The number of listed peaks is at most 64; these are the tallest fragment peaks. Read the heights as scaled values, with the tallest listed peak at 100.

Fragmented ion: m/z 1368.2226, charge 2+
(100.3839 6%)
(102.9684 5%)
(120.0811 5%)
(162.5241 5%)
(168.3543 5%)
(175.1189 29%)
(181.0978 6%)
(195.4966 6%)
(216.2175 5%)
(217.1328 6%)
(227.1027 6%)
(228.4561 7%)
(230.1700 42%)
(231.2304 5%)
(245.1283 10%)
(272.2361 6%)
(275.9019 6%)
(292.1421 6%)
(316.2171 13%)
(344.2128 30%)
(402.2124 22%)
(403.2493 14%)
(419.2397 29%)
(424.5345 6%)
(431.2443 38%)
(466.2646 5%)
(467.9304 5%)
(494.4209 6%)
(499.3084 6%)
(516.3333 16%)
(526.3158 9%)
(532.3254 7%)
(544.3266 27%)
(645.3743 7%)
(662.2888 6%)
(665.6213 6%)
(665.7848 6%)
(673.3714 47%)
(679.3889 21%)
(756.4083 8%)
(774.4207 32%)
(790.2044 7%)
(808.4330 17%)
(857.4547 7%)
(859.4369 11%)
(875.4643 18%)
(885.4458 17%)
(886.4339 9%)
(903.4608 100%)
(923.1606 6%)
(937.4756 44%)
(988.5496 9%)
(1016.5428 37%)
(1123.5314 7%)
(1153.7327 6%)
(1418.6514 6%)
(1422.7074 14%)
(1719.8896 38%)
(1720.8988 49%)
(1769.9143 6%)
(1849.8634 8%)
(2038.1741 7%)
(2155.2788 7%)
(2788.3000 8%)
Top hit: [TMT6plex]-NSLETEIPTVSVLADEEFLPFR
Certainty: 0.99
Molecular formula: C121[13C]4H196N27[15N]O40 | Theoretical neutral mass: 2734.4268 Da | Precursor mass error: +1.4 ppm | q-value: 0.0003 | Residues whose order the peaks leave open: P8-L13, A14-D15, P20-F21
Assignments:
(100.3839 6%) [n/a]
(102.9684 5%) [n/a]
(120.0811 5%) [immonium F]
(162.5241 5%) [n/a]
(168.3543 5%) [n/a]
(175.1189 29%) [y1+]
(181.0978 6%) [n/a]
(195.4966 6%) [n/a]
(216.2175 5%) [n/a]
(217.1328 6%) [int(PF-CO)]
(227.1027 6%) [n/a]
(228.4561 7%) [n/a]
(230.1700 42%) [cleaved tag]
(231.2304 5%) [n/a]
(245.1283 10%) [int(PF)]
(272.2361 6%) [n/a]
(275.9019 6%) [n/a]
(292.1421 6%) [n/a]
(316.2171 13%) [a1+]
(344.2128 30%) [b1+]
(402.2124 22%) [y3-NH3+]
(403.2493 14%) [a2+]
(419.2397 29%) [y3+]
(424.5345 6%) [n/a]
(431.2443 38%) [b2+]
(466.2646 5%) [n/a]
(467.9304 5%) [n/a]
(494.4209 6%) [n/a]
(499.3084 6%) [n/a]
(516.3333 16%) [a3+]
(526.3158 9%) [b3-H2O+]
(532.3254 7%) [y4+]
(544.3266 27%) [b3+]
(645.3743 7%) [a4+]
(662.2888 6%) [n/a]
(665.6213 6%) [n/a]
(665.7848 6%) [n/a]
(673.3714 47%) [b4+]
(679.3889 21%) [y5+]
(756.4083 8%) [b5-H2O+]
(774.4207 32%) [b5+]
(790.2044 7%) [n/a]
(808.4330 17%) [y6+]
(857.4547 7%) [n/a]
(859.4369 11%) [n/a]
(875.4643 18%) [a6+]
(885.4458 17%) [b6-H2O+]
(886.4339 9%) [b6-NH3+]
(903.4608 100%) [b6+]
(923.1606 6%) [n/a]
(937.4756 44%) [y7+]
(988.5496 9%) [a7+]
(1016.5428 37%) [b7+]
(1123.5314 7%) [y9+]
(1153.7327 6%) [n/a]
(1418.6514 6%) [n/a]
(1422.7074 14%) [n/a]
(1719.8896 38%) [y15+]
(1720.8988 49%) [y15+ isotope]
(1769.9143 6%) [n/a]
(1849.8634 8%) [n/a]
(2038.1741 7%) [n/a]
(2155.2788 7%) [n/a]
(2788.3000 8%) [n/a]

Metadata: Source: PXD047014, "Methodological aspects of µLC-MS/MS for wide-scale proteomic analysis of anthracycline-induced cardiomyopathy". The origin of the sample is Oryctolagus cuniculus. Conditions of this sample: strain: New Zealand White; material: left ventricular myocardium; tmt channels: daunorubicin-treated and saline control, 3 animals each. Proteins were proteolysed with trypsin. The spectra come from Q Exactive, and fragmentation was by HCD.